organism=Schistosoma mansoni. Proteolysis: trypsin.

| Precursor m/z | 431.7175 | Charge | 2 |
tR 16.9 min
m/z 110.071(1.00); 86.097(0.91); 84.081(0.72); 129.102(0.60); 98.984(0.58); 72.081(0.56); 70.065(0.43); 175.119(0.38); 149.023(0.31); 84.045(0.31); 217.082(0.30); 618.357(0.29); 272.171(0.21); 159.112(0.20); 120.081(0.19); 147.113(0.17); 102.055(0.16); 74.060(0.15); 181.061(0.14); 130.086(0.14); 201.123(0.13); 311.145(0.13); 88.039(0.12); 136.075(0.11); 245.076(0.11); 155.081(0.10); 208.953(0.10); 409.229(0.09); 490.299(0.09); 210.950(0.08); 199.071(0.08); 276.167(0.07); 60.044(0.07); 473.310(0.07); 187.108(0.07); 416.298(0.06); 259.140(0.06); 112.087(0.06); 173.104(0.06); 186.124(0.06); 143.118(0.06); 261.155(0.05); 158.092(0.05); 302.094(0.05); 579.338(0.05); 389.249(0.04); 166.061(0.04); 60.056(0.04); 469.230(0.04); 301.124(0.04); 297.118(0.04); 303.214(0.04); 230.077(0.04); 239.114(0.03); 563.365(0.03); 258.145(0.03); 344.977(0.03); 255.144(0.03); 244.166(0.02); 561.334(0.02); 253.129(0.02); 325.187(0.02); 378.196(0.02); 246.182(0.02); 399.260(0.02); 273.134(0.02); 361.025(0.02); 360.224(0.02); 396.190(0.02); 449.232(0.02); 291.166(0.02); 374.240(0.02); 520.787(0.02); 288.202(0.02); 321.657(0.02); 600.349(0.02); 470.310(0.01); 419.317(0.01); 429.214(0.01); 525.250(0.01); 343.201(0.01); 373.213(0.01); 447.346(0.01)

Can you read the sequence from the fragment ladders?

The precursor at m/z 431.7175 with charge 2+ has a neutral mass of 861.420 Da.

y ions read from the C-terminal end; the starting point is water plus a proton (19.018):
y1 175.119: +156.101 = R
y2 276.167: +101.048 = T
y3 389.249: +113.082 = L/I
y4 490.299: +101.050 = T
y5 561.334: +71.035 = A
y6 618.357: +57.023 = G
Whole peptide (MH+) minus the last y ion: 244.07 = a mass that would fit D + E, or M(+15.99) + P

Reading from the N-terminal end, the b series starts at a proton (1.007):
b2 245.076: +244.069 = a mass that would fit D + E, or M(+15.99) + P
b3 302.094: +57.018 = G

Sequence with mass gaps: (244.069 Da)GATLTR. Read L as L or I.

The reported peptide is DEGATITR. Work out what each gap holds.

Gap 244.069 -> DE (244.070)
Calculated mass 861.419 Da; observed 861.420 Da.

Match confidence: very strong
Ion assignments: 175.119 (y1) | 276.167 (y2) | 389.249 (y3) | 490.299 (y4) | 561.334 (y5) | 618.357 (y6) | 245.076 (b2) | 302.094 (b3) | 158.092 (y1-NH3) | 259.140 (y2-NH3) | 600.349 (y6-H2O) | 88.039 (a1) | 217.082 (a2) | 74.060 (imm(T)) | 84.045 (imm(E-H2O)) | 86.097 (imm(L/I)) | 102.055 (imm(E)) | 112.087 (imm(R-NH3))